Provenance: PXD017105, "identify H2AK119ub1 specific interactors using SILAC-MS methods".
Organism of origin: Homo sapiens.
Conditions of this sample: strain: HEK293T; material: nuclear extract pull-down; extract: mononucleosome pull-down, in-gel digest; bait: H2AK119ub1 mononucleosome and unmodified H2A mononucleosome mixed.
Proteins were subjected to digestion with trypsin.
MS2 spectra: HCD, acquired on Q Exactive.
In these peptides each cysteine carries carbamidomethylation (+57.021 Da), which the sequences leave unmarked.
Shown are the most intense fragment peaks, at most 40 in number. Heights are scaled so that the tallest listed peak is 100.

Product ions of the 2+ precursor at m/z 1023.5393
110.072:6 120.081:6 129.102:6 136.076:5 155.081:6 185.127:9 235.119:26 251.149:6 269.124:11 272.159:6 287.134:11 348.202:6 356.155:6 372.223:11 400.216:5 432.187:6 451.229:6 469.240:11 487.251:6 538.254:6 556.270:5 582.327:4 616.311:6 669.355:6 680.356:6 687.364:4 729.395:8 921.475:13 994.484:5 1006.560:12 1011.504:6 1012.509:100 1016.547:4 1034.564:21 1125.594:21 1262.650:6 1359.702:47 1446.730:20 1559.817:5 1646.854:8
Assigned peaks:
* 185.127 = y1 +R(+10)
* 272.159 = y2 +S
* 432.187 = y3 +C
* 616.311 = y5 +AI
* 729.395 = y6 +L
* 1012.509 = y9 +PGE
* 1125.594 = y10 +L
* 1262.650 = y11 +H
* 1359.702 = y12 +P
* 680.356 = y12++
* 1446.730 = y13 +S
* 1559.817 = y14 +L
* 1646.854 = y15 +S
* 287.134 = b4
* 400.216 = b5 +I
* 487.251 = b6 +S
* 687.364 = b8 +LS
* 921.475 = b10 +PH
* 1034.564 = b11 +L
* 269.124 = b4-H2O
* 469.240 = b6-H2O
* 582.327 = b7-H2O
* 669.355 = b8-H2O
* 1016.547 = b11-H2O
* 372.223 = a5
* 1006.560 = a11
* 155.081 = int(PG)
* 235.119 = int(PH)
* 251.149 = int(HL)
* 348.202 = int(PHL)
* 110.072 = Imm-H
Interpretation: GATGISLSPHLPGELAICSR(+10) - 0.99
Modifications: a heavy SILAC label on R20
Molecular formula: C81[13C]6H146N22[15N]4O28S
Precursor error: +1.8 ppm
Intensity explained: 89%
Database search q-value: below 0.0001
Protein match: TATA box-binding protein-associated factor RNA polymerase I subunit C (TAF1C, Q15572)
Position in protein: 338-357
Protein's organism: Homo sapiens